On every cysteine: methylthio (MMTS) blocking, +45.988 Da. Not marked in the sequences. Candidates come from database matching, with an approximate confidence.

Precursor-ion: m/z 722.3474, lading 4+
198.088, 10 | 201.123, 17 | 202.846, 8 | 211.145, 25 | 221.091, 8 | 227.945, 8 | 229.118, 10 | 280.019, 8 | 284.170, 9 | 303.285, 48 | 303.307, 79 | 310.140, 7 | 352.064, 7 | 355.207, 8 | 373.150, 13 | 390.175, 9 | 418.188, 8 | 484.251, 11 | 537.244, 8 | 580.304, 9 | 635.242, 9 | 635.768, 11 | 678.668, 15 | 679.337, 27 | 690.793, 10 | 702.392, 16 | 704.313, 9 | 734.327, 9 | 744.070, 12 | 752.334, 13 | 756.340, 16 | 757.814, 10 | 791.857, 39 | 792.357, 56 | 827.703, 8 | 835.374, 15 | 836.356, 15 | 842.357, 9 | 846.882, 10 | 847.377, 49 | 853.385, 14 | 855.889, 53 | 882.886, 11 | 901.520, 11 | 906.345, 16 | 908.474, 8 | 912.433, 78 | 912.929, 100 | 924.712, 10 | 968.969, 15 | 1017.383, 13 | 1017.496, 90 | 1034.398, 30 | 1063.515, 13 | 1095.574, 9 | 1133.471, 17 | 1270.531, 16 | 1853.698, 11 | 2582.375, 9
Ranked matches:
  QNFFSQTPILQALQHVQASCDEAHK (99%)
Formula: C125H192N36O39S2; Calculated monoisotopic mass: 2885.3589 Da; Intensity explained: 68%; Backbone bonds with an ion: 16 of 24
Fragment matches: 912.929 (y16++ isotope), 1017.496 (y18++), 912.433 (y16++), 792.357 (y14++ isotope), 855.889 (y15++), 847.377 (y15-NH3++), 791.857 (y14++), 1034.398 (y9), 211.145 (int PI), 1133.471 (y10), 756.340 (y13++), 906.345 (y8), 1270.531 (y11), 968.969 (y17++), 835.374 (b7-H2O), 678.668 (y18+++), 836.356 (b7-NH3), 853.385 (b7), 373.150 (b3-NH3), 752.334 (b6), 1017.383 (y9-NH3), 1063.515 (b9), 484.251 (y4), 635.768 (y11++), 690.793 (y12-H2O++), 846.882 (y15-H2O++), 390.175 (b3), 734.327 (b6-H2O), 284.170 (y2), 355.207 (y3), 537.244 (b4), 352.064 (int SCD)

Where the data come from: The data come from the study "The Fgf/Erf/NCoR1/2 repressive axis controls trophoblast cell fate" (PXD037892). The sample is from Mus musculus. Sample details: strain: TSGFP trophoblast stem cell line; material: trophoblast stem cells; genotype: Tbl1x-3xFlag overexpression; treatment: PD0325901; dose: 3 µM; extract: anti-FLAG co-immunoprecipitation of nuclear extract, on-bead digest; method: Q Exactive HF. The protease here was trypsin. How were the ions fragmented? By HCD.